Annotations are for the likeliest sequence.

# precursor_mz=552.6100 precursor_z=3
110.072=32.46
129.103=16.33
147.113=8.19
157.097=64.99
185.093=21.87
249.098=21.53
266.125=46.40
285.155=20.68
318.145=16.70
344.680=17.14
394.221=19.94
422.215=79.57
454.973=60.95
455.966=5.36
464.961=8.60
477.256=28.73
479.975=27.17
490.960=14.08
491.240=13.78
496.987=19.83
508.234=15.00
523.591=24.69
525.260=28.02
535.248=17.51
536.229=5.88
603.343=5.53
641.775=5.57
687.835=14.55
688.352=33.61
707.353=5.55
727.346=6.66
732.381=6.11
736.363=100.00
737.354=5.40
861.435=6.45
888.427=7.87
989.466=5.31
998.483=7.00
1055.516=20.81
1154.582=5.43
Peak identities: y1 +K (147.113); y6 (603.343); y7 +E (732.381); y8 +E (861.435); y9 +H (998.483); y10 +G (1055.516); y11 +V (1154.582); y13++ +GY (687.835); y14++ +P (736.363); b2 +SP (185.093); y1-H2O (129.103); y8-H2O++ (422.215); y9-NH3++ (491.240); y14-H2O++ (727.346); a2 (157.097); int(PGY) (318.145); immonium H (110.072)
Match: SPPGYVGHEEGGQLTK [90%]
Monoisotopic mass: 1654.7951 Da
Error: +7.9 ppm
Share of listed intensity explained: 49%
Protein: Mitochondrial disaggregase (CLPB, Q9H078)
Position in protein: 426-441
Species: Homo sapiens
Precursor neutral mass: 1654.808 Da
Order not shown by the fragments: S1-P2, G4-Y5, G11-T15

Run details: The sample originates from Homo sapiens. Which fragmentation method? HCD.